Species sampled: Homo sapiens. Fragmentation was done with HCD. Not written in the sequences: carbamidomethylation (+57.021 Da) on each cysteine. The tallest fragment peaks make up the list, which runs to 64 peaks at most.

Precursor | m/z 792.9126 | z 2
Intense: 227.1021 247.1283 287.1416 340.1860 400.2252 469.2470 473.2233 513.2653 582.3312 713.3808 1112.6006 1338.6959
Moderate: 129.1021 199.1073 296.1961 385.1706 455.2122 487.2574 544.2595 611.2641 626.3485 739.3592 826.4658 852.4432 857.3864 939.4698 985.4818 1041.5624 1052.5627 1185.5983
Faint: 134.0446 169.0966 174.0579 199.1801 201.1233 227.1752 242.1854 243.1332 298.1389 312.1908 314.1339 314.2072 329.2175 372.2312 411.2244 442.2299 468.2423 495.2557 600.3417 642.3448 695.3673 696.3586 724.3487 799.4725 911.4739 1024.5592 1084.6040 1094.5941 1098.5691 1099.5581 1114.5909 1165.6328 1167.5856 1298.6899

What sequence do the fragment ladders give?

Precursor m/z 792.9126 at 2+ works out to 1583.811 Da neutral mass.

The y ions, taken from the C-terminus, build up from water plus a proton (19.018):
y1 134.0446: +115.0268 = D
y2 247.1283: +113.0837 = L/I
y4 473.2233: +226.0950 = a gap (could be E + P, in either order)
y5 544.2595: +71.0362 = A
y? 857.3864: +313.1269 = a gap of unknown composition
y? 985.4818: +128.0954 = K
y? 1098.5691: +113.0873 = L/I
y? 1185.5983: +87.0292 = S
y? 1298.6899: +113.0916 = L/I
End of the y ladder to MH+: 286.13 = a gap of unknown composition

We read the b series from the N-terminus, starting from a proton (1.007):
b1 174.0579: +173.0506 = M with the terminal +42.01
b2 287.1416: +113.0837 = L/I
b3 400.2252: +113.0836 = L/I
b4 487.2574: +87.0322 = S
b5 600.3417: +113.0843 = L/I
b? 1041.5624: +441.2207 = a gap of unknown composition
b? 1112.6006: +71.0382 = A
b? 1338.6959: +226.0953 = a gap (could be E + P, in either order)
Delta mass, final b ion to full peptide (MH+ minus water): 228.11 = a gap (could be D + L/I, or E + V, or M + P, in either order)

These singly charged ions give only part of the sequence: (ac)-MLLSLK{313.1269}A{226.0953}LD. Mass does not tell L from I, so L stands for either.

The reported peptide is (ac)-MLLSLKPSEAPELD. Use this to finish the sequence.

313.1269 Da is PSE, whose residues add up to 313.127.
226.0953 Da is PE, whose residues add up to 226.095.
Calculated mass 1583.812 Da; observed 1583.811 Da.

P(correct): 99%
Ions assigned:
* 134.0446 = y1
* 169.0966 = internal-AP
* 174.0579 = b1
* 199.1073 = internal-PE-CO
* 199.1801 = internal-LL-CO
* 201.1233 = internal-LS
* 227.1021 = internal-PE
* 227.1752 = internal-LL
* 242.1854 = internal-LK
* 243.1332 = internal-EL
* 247.1283 = y2
* 287.1416 = b2
* 296.1961 = internal-LLS-H2O
* 298.1389 = internal-EAP
* 314.1339 = internal-PSE
* 314.2072 = internal-LLS
* 329.2175 = internal-SLK
* 340.1860 = internal-PEL
* 372.2312 = a3
* 385.1706 = internal-PSEA
* 400.2252 = b3
* 411.2244 = internal-APEL
* 442.2299 = internal-KPSE
* 455.2122 = y4-H2O
* 469.2470 = b4-H2O
* 473.2233 = y4
* 487.2574 = b4
* 544.2595 = y5
* 582.3312 = b5-H2O
* 600.3417 = b5
* 611.2641 = internal-PSEAPE
* 857.3864 = y8
* 985.4818 = y9
* 1041.5624 = b9
* 1084.6040 = a10
* 1094.5941 = b10-H2O
* 1098.5691 = y10
* 1112.6006 = b10
* 1167.5856 = y11-H2O
* 1185.5983 = y11
* 1298.6899 = y12
* 1338.6959 = b12